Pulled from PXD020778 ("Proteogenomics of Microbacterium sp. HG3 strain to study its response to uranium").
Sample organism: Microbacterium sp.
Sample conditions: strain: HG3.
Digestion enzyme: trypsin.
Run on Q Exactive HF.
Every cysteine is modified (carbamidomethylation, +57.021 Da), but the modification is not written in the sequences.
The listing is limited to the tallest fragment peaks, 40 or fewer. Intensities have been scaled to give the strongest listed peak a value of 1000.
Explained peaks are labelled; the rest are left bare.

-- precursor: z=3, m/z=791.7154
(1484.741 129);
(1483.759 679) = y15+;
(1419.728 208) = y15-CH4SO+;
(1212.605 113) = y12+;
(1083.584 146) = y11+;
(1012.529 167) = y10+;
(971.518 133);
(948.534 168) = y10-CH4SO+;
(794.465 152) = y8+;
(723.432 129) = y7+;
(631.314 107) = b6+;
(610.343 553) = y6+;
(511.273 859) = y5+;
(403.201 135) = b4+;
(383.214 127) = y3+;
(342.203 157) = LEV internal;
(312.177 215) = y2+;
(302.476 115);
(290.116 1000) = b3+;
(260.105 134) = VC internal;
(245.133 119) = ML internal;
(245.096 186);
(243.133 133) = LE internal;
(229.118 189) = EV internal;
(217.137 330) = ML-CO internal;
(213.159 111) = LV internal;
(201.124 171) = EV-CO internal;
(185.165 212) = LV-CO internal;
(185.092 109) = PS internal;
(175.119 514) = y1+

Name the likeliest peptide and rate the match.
{"SAMLEVVCPSSEAAM(ox)ALVGAAHR": "confident"}

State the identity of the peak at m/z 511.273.
m/z 511.273 = y5+; the last 5 residues (GAAHR), charge 1+.